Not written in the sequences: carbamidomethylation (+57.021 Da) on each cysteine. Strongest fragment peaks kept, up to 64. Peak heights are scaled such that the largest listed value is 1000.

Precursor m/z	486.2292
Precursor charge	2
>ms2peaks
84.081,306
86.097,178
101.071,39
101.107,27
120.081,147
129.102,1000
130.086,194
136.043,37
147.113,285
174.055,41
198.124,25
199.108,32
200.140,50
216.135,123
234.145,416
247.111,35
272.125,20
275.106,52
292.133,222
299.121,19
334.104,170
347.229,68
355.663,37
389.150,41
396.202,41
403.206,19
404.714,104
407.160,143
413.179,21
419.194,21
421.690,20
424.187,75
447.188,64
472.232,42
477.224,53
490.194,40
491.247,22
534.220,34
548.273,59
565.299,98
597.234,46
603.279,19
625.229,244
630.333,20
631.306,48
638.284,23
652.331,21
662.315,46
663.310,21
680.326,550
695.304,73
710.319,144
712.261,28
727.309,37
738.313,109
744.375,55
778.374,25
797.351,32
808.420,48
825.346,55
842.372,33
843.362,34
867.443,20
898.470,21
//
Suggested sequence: none found
Measured neutral mass: 970.444 Da

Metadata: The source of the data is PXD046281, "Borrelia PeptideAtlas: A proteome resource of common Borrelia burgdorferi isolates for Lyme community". Sample from Borreliella burgdorferi. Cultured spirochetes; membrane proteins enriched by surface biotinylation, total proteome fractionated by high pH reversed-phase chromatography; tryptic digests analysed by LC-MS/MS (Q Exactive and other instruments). Sample details: run type: fraction series; strain: B31-5A4; extract: total proteome, high pH reversed-phase fractionation; fraction: fraction 13.